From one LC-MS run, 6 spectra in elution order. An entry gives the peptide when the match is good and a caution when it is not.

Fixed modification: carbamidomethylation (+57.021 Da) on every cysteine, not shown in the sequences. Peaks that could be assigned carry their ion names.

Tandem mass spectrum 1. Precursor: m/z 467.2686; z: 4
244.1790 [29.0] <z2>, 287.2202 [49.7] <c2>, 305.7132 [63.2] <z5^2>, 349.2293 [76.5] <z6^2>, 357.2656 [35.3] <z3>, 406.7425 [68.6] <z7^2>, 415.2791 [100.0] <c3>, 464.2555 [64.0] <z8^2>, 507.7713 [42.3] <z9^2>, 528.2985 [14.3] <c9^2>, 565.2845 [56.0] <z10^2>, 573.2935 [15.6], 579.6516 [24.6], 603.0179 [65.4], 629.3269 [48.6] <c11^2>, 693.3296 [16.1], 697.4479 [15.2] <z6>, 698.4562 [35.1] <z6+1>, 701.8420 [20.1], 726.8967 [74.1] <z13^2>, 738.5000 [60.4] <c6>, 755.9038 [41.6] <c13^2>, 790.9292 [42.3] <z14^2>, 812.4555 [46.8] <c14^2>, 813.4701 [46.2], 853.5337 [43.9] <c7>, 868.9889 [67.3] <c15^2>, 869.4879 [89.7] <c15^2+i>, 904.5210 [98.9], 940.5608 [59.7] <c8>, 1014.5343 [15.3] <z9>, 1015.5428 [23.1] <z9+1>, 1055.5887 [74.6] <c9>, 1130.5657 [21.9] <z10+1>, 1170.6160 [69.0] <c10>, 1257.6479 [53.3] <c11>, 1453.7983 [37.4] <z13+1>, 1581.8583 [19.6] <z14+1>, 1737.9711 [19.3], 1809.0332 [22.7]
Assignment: IRQLPIDSDDSRPLLK - secure, 99%
Formula: C81H140N24O26
Calculated mass: 1865.0371 Da
Bond coverage: 11 of 15
Protein: Glutamate receptor ionotropic, kainate 3 (Grik3, B1AS29)

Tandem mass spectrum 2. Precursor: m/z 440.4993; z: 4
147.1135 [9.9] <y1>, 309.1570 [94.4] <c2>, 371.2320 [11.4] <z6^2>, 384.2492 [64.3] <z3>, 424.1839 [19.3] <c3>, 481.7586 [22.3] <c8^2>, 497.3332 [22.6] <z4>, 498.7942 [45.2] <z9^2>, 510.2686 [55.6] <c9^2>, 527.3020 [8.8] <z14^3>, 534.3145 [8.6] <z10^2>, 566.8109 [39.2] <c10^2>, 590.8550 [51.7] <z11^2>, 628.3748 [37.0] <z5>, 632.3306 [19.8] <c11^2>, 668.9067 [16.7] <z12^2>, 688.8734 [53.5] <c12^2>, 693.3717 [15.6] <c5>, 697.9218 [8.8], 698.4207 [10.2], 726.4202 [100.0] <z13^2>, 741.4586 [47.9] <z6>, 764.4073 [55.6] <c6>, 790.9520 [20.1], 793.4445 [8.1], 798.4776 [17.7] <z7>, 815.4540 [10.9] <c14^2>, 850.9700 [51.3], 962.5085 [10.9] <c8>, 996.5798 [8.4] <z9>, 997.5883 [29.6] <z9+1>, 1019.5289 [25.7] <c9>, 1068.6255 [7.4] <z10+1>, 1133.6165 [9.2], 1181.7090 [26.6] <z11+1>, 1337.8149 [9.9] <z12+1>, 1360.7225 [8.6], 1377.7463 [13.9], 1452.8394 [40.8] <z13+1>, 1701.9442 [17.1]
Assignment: YQDRLATPGLMIRPK - secure, 99%
Formula: C78H131N23O21S
Calculated mass: 1757.9611 Da
Bond coverage: 12 of 14
Protein: Sodium/potassium-transporting ATPase subunit beta-2 (Atp1b2, P14231)

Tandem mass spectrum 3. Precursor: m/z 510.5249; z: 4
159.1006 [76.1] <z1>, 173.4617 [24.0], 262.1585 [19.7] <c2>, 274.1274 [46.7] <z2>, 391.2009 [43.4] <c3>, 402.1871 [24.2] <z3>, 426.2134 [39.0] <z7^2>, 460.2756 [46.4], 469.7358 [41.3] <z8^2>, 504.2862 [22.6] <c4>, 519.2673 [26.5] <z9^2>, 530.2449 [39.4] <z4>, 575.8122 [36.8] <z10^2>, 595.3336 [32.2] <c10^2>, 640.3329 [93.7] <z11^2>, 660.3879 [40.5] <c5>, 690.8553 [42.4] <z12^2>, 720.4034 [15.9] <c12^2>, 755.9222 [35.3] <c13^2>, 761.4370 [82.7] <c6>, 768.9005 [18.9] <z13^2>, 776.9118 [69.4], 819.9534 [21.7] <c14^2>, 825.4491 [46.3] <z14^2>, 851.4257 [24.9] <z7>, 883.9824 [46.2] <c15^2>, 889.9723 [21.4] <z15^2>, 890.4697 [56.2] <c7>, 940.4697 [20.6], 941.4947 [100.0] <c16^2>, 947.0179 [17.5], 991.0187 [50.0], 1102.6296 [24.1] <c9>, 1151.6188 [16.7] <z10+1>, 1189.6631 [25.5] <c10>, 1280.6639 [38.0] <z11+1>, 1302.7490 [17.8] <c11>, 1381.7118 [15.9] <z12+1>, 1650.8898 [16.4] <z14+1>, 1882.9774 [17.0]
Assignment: MLELRTEIVSLHAQQDR - secure, 99%
Formula: C86H147N27O28S
Calculated mass: 2038.0630 Da
Bond coverage: 15 of 16
Protein: Mitochondrial calcium uniporter regulator 1 (Mcur1, Q9CXD6)

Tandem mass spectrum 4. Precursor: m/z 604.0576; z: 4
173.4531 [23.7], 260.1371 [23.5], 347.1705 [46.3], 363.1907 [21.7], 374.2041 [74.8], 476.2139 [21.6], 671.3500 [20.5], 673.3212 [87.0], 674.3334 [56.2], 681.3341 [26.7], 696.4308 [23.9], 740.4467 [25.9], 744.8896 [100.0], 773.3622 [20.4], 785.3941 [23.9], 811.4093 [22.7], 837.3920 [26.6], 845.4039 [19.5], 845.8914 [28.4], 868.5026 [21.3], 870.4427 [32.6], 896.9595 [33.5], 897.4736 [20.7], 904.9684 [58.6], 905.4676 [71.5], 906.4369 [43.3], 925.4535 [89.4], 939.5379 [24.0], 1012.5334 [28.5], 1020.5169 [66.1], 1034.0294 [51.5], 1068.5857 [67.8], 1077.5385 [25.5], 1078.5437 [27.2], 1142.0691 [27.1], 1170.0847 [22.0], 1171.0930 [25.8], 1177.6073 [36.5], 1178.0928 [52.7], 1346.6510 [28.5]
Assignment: unidentified

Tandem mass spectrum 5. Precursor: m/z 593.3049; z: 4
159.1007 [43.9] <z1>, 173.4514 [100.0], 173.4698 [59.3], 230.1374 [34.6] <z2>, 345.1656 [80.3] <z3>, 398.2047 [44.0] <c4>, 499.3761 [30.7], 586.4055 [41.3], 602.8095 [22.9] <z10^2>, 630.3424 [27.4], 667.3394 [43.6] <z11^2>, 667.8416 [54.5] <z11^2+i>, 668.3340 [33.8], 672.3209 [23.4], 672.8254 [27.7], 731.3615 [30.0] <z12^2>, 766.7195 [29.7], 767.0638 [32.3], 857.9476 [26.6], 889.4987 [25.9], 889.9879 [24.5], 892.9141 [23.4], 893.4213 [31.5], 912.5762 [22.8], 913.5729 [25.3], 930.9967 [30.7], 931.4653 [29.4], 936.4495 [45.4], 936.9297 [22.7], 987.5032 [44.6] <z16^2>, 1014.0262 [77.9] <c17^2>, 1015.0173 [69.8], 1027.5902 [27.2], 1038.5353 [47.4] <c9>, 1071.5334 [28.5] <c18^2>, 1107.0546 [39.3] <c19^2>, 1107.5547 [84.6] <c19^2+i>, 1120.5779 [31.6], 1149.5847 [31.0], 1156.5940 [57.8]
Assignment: GEPPLYHVQEVEAQIYRDAR - probable, 90%
Formula: C105H160N30O33
Calculated mass: 2369.1764 Da
Bond coverage: 7 of 19
Protein: Metaxin (Mtx3, D3YTP3)

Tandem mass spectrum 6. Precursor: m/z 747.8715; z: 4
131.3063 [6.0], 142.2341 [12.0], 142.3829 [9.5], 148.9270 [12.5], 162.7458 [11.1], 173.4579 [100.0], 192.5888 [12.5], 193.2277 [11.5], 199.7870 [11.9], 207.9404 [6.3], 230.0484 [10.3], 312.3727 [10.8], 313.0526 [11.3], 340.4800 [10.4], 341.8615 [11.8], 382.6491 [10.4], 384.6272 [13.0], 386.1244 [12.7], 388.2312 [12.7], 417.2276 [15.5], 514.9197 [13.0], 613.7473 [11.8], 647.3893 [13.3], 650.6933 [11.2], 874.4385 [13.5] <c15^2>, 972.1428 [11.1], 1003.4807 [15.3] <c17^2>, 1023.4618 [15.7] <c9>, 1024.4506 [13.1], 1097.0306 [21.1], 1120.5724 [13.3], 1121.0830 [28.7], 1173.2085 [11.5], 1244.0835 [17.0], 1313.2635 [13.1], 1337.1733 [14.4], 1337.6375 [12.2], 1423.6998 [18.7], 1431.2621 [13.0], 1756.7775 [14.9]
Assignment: QNGNCGYVLRPAIMREEVSFFSANTK - uncertain, 60%

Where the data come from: The biological source of the sample is Mus musculus. Synaptosomes/microsomes isolated by sucrose-gradient centrifugation, cross-linked with 1 mM DSSO, reduced, alkylated, Lys-C/trypsin digested, SCX fractionated; C18 reversed-phase LC on Orbitrap with CID-MS2-MS3-ETD-MS2 acquisition. The sample: run type: fraction series; strain: C57BL/6; material: cerebellum; extract: synaptosome fraction; treatment: DSSO cross-linking; fraction: SCX fraction 19. Proteolytic enzyme: trypsin. Instrument and fragmentation method: LTQ Orbitrap Elite, ETD.